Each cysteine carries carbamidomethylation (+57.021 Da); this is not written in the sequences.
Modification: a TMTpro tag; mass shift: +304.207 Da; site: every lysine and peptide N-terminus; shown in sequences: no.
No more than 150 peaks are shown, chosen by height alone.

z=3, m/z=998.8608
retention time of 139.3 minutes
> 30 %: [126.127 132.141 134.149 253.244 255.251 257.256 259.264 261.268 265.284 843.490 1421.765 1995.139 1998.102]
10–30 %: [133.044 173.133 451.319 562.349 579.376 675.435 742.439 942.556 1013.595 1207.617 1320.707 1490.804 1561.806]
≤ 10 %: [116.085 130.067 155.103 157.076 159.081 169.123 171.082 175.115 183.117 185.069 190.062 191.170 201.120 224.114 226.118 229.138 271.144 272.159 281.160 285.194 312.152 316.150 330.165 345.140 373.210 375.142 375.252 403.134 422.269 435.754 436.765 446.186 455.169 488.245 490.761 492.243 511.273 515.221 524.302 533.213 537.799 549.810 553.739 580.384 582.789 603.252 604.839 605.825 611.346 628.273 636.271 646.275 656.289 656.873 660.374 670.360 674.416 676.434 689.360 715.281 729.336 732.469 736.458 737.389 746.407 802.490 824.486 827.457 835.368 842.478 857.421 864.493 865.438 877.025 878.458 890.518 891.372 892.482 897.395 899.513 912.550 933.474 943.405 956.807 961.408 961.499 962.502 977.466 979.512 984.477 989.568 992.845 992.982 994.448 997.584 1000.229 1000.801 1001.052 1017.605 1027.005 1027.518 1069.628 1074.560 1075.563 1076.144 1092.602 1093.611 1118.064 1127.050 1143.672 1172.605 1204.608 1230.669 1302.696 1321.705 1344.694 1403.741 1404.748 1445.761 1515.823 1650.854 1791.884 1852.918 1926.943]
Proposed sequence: GSLLGCSIDITSAADSEAVTYQK [99%]
Mods: only the fixed ones
Formula: C116[13C]14H214N28[15N]4O45S
Monoisotopic mass: 2993.5513 Da
Error: +3.1 ppm
Explained intensity: 39%
Bonds covered: 16 of 22
Residues the ladder does not order: G1-L3, G5-C6, S12-A14, D15-S16
What each peak is: 126.127 is tag reporter, 132.141 is tag reporter, 133.044 is imm(C(cam)), 134.149 is tag reporter, 272.159 is internal-AVT, 312.152 is internal-DIT-H2O, 316.150 is internal-SID, 330.165 is internal-DIT, 345.140 is internal-SAAD, 373.210 is internal-ITSA, 451.319 is y1, 492.243 is internal-VTYQ, 562.349 is b3, 579.376 is y2, 580.384 is y2 isotope, 675.435 is b4, 676.434 is b4 isotope, 742.439 is y3, 843.490 is y4, 864.493 is a6, 892.482 is b6, 942.556 is y5, 961.499 is b7-H2O, 962.502 is b7-H2O isotope, 979.512 is b7, 992.845 is prec-H2O+++, 1013.595 is y6, 1092.602 is b8, 1093.611 is b8 isotope, 1207.617 is b9, 1302.696 is b10-H2O, 1320.707 is b10, 1321.705 is b10 isotope, 1344.694 is y9, 1403.741 is b11-H2O, 1421.765 is b11, 1490.804 is b12-H2O, 1561.806 is b13-H2O, 1650.854 is b14, 1852.918 is b16

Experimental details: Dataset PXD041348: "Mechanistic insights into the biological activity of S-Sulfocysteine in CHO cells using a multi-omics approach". Sample from Cricetulus griseus. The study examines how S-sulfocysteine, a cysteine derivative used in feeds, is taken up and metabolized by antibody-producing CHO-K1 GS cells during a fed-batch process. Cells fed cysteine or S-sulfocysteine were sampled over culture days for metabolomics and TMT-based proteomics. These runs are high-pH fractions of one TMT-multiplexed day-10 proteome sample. Sample conditions: run type: fraction series; strain: CHO-K1 GS; material: cells; extract: tryptic peptides, high pH reversed-phase fraction; fraction: fraction 3. The proteins had been digested by trypsin. Instrument | timsTOF Pro.